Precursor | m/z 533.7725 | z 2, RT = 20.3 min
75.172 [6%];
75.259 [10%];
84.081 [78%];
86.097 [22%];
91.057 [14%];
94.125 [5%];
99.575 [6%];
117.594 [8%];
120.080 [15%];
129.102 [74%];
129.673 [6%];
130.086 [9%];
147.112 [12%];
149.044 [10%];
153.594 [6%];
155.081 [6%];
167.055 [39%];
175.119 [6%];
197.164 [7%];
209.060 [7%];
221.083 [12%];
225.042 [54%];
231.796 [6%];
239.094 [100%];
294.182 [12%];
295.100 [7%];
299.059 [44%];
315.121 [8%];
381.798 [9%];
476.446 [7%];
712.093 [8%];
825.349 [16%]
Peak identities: 147.112 = y1+ +K; 294.182 = y2+ +F; 825.349 = y7+; 129.102 = y1-H2O+; 130.086 = y1-NH3+; 84.081 = imm K-NH3; 86.097 = imm L/I; 120.080 = imm F
Ranked matches:
- KLSEEDAFK: fairly confident
PTMs: none; Formula: C47H75N11O17; Error: -3.6 ppm; Intensity explained: 38%; Cleavages seen: 3 of 8; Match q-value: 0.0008; Protein match: ANTAR domain-containing protein (NITMOv2_1249, A0A0K2GAP7); Protein positions: 377-385; Protein's organism: Nitrospira moscoviensis; Measured neutral mass: 1065.530 Da; Order taken from the database: K1-L2, S3-A7

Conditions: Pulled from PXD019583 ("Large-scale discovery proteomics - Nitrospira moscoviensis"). Material from Nitrospira moscoviensis was analysed. Experimental condition: run type: fraction series; strain: M-1; genome: NZ_CP011801.1; material: cells; medium: NOB mineral salts medium with nitrite; setting: membrane bioreactor, steady state; extract: soluble protein fraction, high pH reversed-phase fractionated; fraction: high pH fraction 8. For digestion, trypsin was used. Instrument of acquisition: Q Exactive.